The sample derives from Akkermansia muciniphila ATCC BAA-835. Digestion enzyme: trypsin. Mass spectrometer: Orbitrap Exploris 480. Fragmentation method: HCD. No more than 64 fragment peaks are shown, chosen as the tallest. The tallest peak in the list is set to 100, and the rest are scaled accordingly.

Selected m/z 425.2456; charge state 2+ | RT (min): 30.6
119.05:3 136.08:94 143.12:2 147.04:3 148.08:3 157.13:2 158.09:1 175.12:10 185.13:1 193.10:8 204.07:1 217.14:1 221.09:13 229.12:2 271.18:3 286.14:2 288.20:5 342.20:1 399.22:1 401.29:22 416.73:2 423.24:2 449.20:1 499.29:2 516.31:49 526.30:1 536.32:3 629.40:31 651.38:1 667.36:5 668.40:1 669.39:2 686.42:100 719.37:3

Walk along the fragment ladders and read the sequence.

Given a precursor m/z of 425.2456 and a charge of 2+, the neutral mass equals 848.477 Da.

y series | from C-terminus | start H2O + H+ (19.018):
y1 175.12: +156.10 = R
y2 288.20: +113.08 = L/I
y3 401.29: +113.09 = L/I
y4 516.31: +115.02 = D
y5 629.40: +113.09 = L/I
y6 686.42: +57.02 = G
Spacing between the final y ion and MH+: 163.06 = Y

b ladder from the N-terminus, baseline proton = 1.007:
b2 221.09: +220.08 = a gap, perhaps G + Y
b4 449.20: +228.11 = a gap, perhaps D + L/I, or E + V, or M + P
From the final b ion to the whole peptide (MH+ minus water): 382.27 = a gap, left open

The matching sequence is YGIDLLR, which has a calculated mass of 848.476 Da. The masses do not tell L from I, so that choice is not read from the ladders.

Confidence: strong, 95%
What each peak is: 136.08 immonium Y | 158.09 y1-NH3 | 175.12 y1 | 193.10 a2 | 221.09 b2 | 229.12 int. ID | 271.18 y2-NH3 | 286.14 int. GID | 288.20 y2 | 342.20 int. IDL | 399.22 int. GIDL | 401.29 y3 | 416.73 precursor-NH3++ | 449.20 b4 | 499.29 y4-NH3 | 516.31 y4 | 629.40 y5 | 668.40 y6-H2O | 669.39 y6-NH3 | 686.42 y6